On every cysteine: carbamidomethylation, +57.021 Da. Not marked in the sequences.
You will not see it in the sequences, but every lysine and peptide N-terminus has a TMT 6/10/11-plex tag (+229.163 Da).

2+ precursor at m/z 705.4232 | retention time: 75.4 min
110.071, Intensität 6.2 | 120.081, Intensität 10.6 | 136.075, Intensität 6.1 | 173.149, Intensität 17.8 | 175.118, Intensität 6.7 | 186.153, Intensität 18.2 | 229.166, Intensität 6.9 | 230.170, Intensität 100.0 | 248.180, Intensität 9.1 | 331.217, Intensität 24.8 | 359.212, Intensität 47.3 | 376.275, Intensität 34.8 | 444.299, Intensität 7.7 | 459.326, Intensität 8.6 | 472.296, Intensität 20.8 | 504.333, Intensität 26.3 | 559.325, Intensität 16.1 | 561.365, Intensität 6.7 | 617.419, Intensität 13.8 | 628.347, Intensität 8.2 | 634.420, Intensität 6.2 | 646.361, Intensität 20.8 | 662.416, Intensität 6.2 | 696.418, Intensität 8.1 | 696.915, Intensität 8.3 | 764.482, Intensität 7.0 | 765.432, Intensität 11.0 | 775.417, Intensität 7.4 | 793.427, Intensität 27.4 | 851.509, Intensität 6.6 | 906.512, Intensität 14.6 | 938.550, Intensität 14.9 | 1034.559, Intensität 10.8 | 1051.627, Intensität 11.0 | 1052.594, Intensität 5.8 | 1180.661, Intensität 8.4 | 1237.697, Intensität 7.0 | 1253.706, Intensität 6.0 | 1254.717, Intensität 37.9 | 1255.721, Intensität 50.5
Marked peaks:
| m/z | ion |
|---|---|
| 120.081 | immonium F |
| 230.170 | tag ion |
| 331.217 | a1 |
| 359.212 | b1 |
| 376.275 | y1 |
| 444.299 | a2 |
| 472.296 | b2 |
| 504.333 | y2 |
| 559.325 | b3 |
| 617.419 | y3 |
| 628.347 | b4-H2O |
| 646.361 | b4 |
| 696.418 | p-H2O++ |
| 696.915 | p-NH3++ |
| 764.482 | y4 |
| 765.432 | a5 |
| 775.417 | b5-H2O |
| 793.427 | b5 |
| 851.509 | y5 |
| 906.512 | b6 |
| 938.550 | y6 |
| 1034.559 | b7 |
| 1051.627 | y7 |
Best match: ELSSFIQK
Confidence in the match: 99%
Competing matches: none
PTMs: only the fixed ones; Calculated monoisotopic mass: 1408.8332 Da; Error: -0.9 ppm; Matched intensity: 68%; Cleavages seen: 7 of 7; Neutral mass: 1408.832 Da

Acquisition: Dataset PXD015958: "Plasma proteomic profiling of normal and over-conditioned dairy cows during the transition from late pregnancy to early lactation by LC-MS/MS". Source species: Bos taurus. Sample details: strain: Holstein; material: blood plasma. The digestion used trypsin. These spectra were measured on Q Exactive Plus.